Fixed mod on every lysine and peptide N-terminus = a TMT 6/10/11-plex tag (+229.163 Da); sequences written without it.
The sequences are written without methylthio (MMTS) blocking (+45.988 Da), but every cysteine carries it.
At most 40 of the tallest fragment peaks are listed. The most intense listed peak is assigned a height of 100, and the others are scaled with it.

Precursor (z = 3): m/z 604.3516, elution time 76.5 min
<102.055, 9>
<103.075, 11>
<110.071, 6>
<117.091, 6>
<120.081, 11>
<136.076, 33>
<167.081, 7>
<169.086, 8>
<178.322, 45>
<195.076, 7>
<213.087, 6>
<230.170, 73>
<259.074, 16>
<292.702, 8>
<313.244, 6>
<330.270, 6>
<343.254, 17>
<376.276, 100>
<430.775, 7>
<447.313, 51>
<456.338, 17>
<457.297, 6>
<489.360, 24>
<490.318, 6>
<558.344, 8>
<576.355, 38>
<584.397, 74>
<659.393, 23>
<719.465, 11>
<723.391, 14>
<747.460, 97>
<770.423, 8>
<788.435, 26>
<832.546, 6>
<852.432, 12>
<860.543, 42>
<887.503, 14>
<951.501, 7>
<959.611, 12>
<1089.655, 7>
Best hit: IIQYIVEM(ox)Q(deam)AK (prob. 99%)
Chemical formula: C77[13C]8H141N15[15N]2O23S
Error: +0.8 ppm
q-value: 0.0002
Residues whose order the peaks leave open: none
Fragment annotation:
<102.055, 9> = immonium E
<103.075, 11> = n/a
<110.071, 6> = n/a
<117.091, 6> = n/a
<120.081, 11> = n/a
<136.076, 33> = immonium Y
<167.081, 7> = n/a
<169.086, 8> = n/a
<178.322, 45> = n/a
<195.076, 7> = n/a
<213.087, 6> = n/a
<230.170, 73> = intact tag
<259.074, 16> = n/a
<292.702, 8> = n/a
<313.244, 6> = n/a
<330.270, 6> = n/a
<343.254, 17> = b1
<376.276, 100> = y1
<430.775, 7> = n/a
<447.313, 51> = y2
<456.338, 17> = b2
<457.297, 6> = n/a
<489.360, 24> = n/a
<490.318, 6> = n/a
<558.344, 8> = y3-H2O
<576.355, 38> = y3
<584.397, 74> = b3
<659.393, 23> = y4-CH4SO
<719.465, 11> = a4
<723.391, 14> = y4
<747.460, 97> = b4
<770.423, 8> = n/a
<788.435, 26> = y5-CH4SO
<832.546, 6> = a5
<852.432, 12> = y5
<860.543, 42> = b5
<887.503, 14> = y6-CH4SO
<951.501, 7> = y6
<959.611, 12> = b6
<1089.655, 7> = n/a

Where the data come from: The sample under study is from Mus musculus. Conditions of this sample: strain: C57BL/6J; material: quadriceps muscle; extract: TiO2 phosphopeptide enrichment (acetyl-lysine flow-through); sex: female; mixed groups: young, aged, aged + Corylin, pooled reference. Proteolysis: trypsin. Recorded on Orbitrap Fusion Lumos.